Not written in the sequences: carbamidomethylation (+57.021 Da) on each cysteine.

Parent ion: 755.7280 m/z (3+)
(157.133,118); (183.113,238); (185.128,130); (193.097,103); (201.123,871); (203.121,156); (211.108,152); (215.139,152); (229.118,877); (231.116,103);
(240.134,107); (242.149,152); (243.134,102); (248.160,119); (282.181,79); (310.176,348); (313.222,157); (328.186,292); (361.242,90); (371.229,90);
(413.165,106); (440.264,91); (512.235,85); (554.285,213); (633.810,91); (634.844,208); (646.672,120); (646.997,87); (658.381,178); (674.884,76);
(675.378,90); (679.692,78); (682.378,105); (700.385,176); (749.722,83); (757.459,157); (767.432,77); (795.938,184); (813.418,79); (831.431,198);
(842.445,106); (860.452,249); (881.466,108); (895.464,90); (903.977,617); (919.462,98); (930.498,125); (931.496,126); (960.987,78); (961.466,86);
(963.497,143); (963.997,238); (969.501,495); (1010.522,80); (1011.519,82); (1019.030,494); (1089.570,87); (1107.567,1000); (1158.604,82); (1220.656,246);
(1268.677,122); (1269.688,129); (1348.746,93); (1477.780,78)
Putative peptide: EVVMSELEKLPENYKDITK - 0.99
PTMs: none
Share of listed intensity explained: 67%
Bond coverage: 15 of 18
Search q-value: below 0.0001
From protein: Nicotinate phosphoribosyltransferase (aq_1056, O67155)
Residues: 396-414
Organism: Aquifex aeolicus
Ions assigned:
y(2)	248.160
y(3)	361.242
y(6)	767.432
y(7)	881.466
y(8)	1010.522
y(9)	1107.567
y(9) 2+	554.285
y(10)	1220.656
y(11)	1348.746
y(11) 2+	674.884
y(12)	1477.780
y(13) 2+	795.938
y(14) 2+	860.452
y(15) 2+	903.977
y(16) 2+	969.501
y(16) 3+	646.672
y(17) 2+	1019.030
y(17) 3+	679.692
b(2)	229.118
b(3)	328.186
b(10)	1158.604
b(15) 2+	895.464
y(9)-H2O	1089.570
y(16)-NH3 2+	960.987
b(2)-H2O	211.108
b(3)-H2O	310.176
a(2)	201.123
precursor-H2O 3+	749.722
internal VM-CO	203.121
internal IT	215.139
internal VM	231.116
internal EL	243.134
internal LEK	371.229
y(8) isotope	1011.519

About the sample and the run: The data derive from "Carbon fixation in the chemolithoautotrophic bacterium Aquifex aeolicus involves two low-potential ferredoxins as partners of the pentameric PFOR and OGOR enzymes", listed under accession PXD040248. Sample species: Aquifex aeolicus. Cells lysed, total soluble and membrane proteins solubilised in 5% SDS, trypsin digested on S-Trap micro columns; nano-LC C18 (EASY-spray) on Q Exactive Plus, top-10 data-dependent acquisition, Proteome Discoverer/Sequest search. Sample conditions: strain: VF5; material: cells; medium: SME mineral medium with H2/CO2 and thiosulfate; time: late exponential phase; extract: soluble fraction. Protease used: trypsin. Which fragmentation method? HCD.